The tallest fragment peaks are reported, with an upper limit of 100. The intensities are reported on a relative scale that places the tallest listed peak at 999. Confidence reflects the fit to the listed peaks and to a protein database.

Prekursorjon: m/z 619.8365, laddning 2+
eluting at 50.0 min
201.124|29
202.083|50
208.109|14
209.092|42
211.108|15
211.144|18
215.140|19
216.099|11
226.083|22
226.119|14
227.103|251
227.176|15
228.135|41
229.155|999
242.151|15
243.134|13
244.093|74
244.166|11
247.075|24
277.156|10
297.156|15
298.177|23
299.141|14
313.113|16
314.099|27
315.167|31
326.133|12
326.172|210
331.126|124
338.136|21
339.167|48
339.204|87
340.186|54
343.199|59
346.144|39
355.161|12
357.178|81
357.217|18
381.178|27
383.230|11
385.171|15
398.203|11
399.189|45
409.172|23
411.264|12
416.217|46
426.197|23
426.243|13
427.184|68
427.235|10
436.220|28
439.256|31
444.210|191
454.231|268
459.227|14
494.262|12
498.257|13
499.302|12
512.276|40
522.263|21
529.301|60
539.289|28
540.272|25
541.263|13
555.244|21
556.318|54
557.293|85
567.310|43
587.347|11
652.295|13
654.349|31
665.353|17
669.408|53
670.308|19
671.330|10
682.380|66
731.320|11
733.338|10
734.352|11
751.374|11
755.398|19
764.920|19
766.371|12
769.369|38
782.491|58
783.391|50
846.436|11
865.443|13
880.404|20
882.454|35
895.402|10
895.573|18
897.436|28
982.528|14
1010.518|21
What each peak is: y2 +PL = 229.155, y3 +Q = 357.217, y6 +PEV = 682.380, b2 +LS = 201.124, b3 +N = 315.167, b4 +E = 444.210, b5 +L = 557.293, b6 +P = 654.349, b7 +E = 783.391, b8 +V = 882.454, b9 +Q = 1010.518, y2-H2O = 211.144, y3-H2O = 339.204, y3-NH3 = 340.186, y4-NH3 = 439.256, y5-H2O = 567.310, y6-NH3 = 665.353, b3-H2O = 297.156, b4-H2O = 426.197, b4-NH3 = 427.184, b5-H2O = 539.289, b5-NH3 = 540.272, b7-NH3 = 766.371, a4 = 416.217, a5 = 529.301, a7 = 755.398, a9 = 982.528, internal-SN = 202.083, internal-PE-H2O = 209.092, internal-EL-CO = 215.140, internal-NE-CO = 216.099, internal-NE-H2O = 226.083, internal-QP = 226.119, internal-PE = 227.103, internal-VQ = 228.135, internal-EL = 243.134, internal-NE = 244.093, internal-SNE-H2O = 313.113, internal-PEV = 326.172, internal-SNE = 331.126, internal-NEL-H2O = 339.167, internal-NEL = 357.178, internal-NELP = 454.231
Call: LSNELPEVQPL
P(correct): 99%
Share of listed intensity explained: 76%
Backbone bonds with an ion: 8 of 10
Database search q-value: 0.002
Taxon: Galleria mellonella
Specificity: one end was not made by the enzyme

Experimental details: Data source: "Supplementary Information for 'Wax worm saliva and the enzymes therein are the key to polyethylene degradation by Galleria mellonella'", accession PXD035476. The sample was sourced from Galleria mellonella. The study asks whether wax worm (Galleria mellonella larva) saliva and its enzymes oxidize and depolymerize polyethylene. Saliva proteins were profiled by shotgun proteomics, and fractions from size exclusion and ion exchange chromatography were analysed to narrow down candidate oxidases. Sample details: material: saliva; time: larva; medium: beeswax. The sample was digested using trypsin. The experiment used Q Exactive HF as its mass spectrometer.